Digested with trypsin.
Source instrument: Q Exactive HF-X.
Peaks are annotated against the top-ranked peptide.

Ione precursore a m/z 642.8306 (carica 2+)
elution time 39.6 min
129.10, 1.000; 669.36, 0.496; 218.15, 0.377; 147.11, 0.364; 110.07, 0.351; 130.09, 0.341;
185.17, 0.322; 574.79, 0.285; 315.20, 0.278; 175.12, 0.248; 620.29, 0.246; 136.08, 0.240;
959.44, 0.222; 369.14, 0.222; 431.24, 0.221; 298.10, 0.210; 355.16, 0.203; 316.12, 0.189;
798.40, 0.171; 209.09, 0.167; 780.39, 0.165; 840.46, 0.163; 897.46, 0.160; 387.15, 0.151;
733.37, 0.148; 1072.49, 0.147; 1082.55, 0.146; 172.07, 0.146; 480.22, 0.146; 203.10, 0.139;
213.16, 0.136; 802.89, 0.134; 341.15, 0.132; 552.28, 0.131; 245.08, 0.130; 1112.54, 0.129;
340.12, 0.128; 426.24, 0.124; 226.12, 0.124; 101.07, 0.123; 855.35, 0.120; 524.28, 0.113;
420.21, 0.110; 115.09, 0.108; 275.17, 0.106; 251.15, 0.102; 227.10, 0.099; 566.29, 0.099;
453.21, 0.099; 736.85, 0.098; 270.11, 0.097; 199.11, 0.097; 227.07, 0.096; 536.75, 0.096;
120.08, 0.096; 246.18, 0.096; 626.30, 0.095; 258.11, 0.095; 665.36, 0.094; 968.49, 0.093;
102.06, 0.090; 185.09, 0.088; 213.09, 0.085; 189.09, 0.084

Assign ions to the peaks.
147.11 y(1); 218.15 y(2); 420.21 y(4); 620.29 y(6); 733.37 y(7); 1072.49 y(10); 536.75 y(10)++; 213.16 b(2); 552.28 b(5); 665.36 b(6); 129.10 y(1)-H2O; 130.09 y(1)-NH3; 185.17 a(2); 524.28 a(5); 340.12 internal SDH; 453.21 internal SDHI; 102.06 imm(E); 110.07 imm(H)

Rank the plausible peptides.
LVSDHIAESDAK (prob. 90%)

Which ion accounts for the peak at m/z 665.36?
Peak m/z 665.36 -> b(6): the first 6 residues (LVSDHI), charge 1+.

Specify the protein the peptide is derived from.
DZF domain-containing protein (DPMN_110979, A0A9D4QNK2, Dreissena polymorpha), residues 588 to 599.

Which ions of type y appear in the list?
y1, y2, y4, y6, y7 and y10.